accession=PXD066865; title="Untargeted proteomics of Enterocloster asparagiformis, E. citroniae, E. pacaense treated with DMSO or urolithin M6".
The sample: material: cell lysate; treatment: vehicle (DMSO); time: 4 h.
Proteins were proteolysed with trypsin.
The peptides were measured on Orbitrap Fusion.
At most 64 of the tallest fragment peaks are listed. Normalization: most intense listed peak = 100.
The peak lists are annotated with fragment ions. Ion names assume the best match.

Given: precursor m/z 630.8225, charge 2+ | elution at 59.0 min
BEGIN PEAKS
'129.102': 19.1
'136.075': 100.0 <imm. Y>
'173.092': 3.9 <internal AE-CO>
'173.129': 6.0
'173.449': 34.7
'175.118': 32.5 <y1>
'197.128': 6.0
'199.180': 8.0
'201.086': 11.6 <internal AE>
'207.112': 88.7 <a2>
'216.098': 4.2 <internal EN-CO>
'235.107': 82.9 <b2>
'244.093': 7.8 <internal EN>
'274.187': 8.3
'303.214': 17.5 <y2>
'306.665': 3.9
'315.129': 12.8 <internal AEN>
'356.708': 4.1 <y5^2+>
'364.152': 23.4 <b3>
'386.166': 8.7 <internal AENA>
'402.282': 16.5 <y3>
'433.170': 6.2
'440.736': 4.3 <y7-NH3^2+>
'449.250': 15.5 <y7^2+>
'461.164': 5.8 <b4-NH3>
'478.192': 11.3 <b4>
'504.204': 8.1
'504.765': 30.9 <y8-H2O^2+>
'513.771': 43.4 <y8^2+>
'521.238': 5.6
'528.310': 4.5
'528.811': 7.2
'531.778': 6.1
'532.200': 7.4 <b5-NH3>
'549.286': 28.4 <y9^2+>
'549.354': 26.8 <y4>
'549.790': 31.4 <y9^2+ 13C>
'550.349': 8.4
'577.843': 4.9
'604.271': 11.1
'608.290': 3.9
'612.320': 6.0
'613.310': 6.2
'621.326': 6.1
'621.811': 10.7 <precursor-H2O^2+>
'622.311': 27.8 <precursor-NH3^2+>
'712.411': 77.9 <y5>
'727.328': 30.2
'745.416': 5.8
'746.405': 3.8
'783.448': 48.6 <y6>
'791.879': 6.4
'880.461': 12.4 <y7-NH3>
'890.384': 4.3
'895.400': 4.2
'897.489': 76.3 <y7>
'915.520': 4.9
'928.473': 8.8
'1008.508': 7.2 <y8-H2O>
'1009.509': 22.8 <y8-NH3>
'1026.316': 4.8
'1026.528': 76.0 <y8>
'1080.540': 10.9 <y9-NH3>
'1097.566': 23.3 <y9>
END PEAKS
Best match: YAENAYFVKR
Certainty: high
Mods: none
Calculated mass: 1259.6299 Da
Precursor error: +0.5 ppm
Share of listed intensity explained: 81%
Bonds covered: 9 of 9
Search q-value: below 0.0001
Protein: Tryptophanase (ABID13_005285, A0A3E2VBV3)
Neutral mass: 1259.630 Da
Residues the ladder does not order: none